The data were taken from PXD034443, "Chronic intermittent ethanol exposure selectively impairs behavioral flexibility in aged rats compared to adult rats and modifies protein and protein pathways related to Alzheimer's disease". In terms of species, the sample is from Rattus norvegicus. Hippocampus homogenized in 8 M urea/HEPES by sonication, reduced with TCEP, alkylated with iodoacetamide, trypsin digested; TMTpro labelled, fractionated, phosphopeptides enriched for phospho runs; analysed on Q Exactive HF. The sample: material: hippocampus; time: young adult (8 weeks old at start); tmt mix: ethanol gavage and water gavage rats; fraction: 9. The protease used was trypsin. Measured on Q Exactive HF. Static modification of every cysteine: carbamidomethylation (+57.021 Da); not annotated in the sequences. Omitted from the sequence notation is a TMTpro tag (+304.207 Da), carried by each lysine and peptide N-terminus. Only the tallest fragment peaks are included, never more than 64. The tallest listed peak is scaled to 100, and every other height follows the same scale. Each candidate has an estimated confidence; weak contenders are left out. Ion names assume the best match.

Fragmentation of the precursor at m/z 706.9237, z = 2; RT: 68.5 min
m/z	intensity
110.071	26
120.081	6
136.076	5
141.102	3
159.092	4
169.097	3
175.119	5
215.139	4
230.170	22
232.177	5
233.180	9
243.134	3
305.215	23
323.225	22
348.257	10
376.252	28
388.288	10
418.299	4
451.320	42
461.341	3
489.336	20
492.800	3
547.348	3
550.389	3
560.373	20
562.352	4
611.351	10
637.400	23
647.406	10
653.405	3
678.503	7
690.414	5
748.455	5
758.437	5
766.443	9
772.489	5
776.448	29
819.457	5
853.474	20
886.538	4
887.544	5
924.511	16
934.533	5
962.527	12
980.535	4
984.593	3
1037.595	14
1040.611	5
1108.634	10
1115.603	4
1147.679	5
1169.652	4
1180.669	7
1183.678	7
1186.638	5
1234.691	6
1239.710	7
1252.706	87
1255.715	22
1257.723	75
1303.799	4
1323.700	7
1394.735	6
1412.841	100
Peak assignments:
* 451.320 = y1
* 637.400 = y2
* 766.443 = y3
* 853.474 = y4
* 924.511 = y5
* 1037.595 = y6
* 376.252 = b1
* 489.336 = b2
* 560.373 = b3
* 647.406 = b4
* 776.448 = b5
* 962.527 = b6
* 758.437 = b5-H2O
* 348.257 = a1
* 461.341 = a2
* 748.455 = a5
* 934.533 = a6
* 1412.841 = precursor
* 159.092 = immonium W
* 305.215 = whole tag
Leading candidate: ALASEWK (99%)
Formula: C53[13C]14H107N11[15N]4O17
Calculated mass: 1411.8320 Da
Error: +0.6 ppm
Intensity explained: 47%
Bonds covered: 6 of 6
Neutral mass: 1411.833 Da
Stretches of unproven order: none